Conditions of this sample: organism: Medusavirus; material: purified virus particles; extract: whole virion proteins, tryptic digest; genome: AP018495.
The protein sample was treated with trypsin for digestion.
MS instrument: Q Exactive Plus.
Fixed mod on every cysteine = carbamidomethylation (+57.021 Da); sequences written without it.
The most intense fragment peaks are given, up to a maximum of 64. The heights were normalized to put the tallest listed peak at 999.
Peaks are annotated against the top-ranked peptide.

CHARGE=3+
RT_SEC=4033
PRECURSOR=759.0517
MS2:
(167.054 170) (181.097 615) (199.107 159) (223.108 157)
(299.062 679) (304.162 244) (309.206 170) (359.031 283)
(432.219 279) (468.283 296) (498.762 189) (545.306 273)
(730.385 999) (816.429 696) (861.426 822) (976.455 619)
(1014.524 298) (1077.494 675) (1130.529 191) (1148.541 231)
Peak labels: 304.162 y2 +ER | 432.219 y3 +Q | 545.306 y4 +L | 730.385 y6 +GQ | 861.426 y7 +M | 976.455 y8 +D | 1077.494 y9 +T | 1148.541 y10 +A | 468.283 b5 | 816.429 b8 +GYQ | 1014.524 b10 +PT | 1130.529 y10-H2O | 181.097 int. PT-H2O | 199.107 int. PT
Candidate sequences:
1) IPSAVGYQPTLATDMGQLQER | secure, 99%
Modified residues: none
Monoisotopic mass: 2274.1314 Da
Matched intensity: 80%
Bond coverage: 11 of 20